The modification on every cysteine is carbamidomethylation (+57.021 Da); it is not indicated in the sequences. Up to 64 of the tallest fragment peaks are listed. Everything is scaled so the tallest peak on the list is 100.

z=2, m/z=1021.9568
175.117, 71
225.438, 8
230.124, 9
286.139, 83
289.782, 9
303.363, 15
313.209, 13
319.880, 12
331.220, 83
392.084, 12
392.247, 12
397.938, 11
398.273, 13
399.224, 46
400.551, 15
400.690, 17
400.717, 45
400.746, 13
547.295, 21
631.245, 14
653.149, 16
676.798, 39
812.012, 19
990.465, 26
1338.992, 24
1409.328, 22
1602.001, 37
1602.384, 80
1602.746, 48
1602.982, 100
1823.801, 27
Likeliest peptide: GDIIIDGGNSEYM(+15.99)DTDRR, probability 0.90
Monoisotopic mass: 2041.9011 Da | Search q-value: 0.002 | Protein's organism: Schistosoma mansoni
Matched peaks: 175.117 = y1, 286.139 = b3, 313.209 = y2-H2O, 331.220 = y2, 399.224 = b4, 547.295 = y4

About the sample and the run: Material from Schistosoma mansoni was analysed. Sample conditions: material: esophageal fragment of adult worm; time: adult, 45 days after mouse infection. Protease: trypsin. Spectrometer: Q Exactive HF.